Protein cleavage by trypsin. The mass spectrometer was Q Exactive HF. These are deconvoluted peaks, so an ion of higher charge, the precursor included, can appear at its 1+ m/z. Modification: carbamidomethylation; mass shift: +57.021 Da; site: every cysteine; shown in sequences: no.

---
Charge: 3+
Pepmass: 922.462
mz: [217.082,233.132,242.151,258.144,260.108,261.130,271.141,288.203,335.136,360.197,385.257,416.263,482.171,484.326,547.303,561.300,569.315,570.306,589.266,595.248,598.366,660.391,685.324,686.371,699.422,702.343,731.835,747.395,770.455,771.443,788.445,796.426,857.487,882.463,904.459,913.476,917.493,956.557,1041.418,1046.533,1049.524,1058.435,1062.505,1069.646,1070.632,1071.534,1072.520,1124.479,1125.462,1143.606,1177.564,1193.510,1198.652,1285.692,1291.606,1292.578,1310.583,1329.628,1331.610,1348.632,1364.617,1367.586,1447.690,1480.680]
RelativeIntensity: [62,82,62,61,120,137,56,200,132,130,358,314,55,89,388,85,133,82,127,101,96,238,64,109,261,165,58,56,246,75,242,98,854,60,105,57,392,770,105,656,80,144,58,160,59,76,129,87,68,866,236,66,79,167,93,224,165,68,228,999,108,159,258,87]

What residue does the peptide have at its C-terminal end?
That is arginine (R).

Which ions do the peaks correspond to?
288.203 (y2), 385.257 (y3), 484.326 (y4), 598.366 (y5), 699.422 (y6), 770.455 (y7), 857.487 (y8), 956.557 (y9), 1069.646 (y10), 1285.692 (y12), 1124.479 (b11), 1310.583 (b13), 1367.586 (b14), 1480.680 (b15), 1292.578 (b13-H2O), 731.835 (b15-H2O++), 258.144 (int GLS)

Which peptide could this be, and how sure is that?
1. GESASSYHSAFSVGLSEIVSATNVPIR, high

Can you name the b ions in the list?
b11, b13, b14 and b15.

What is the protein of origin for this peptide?
Adiponectin, C1Q and collagen domain containing, b precursor (adipoqb, Q0P415), residues 132 to 158.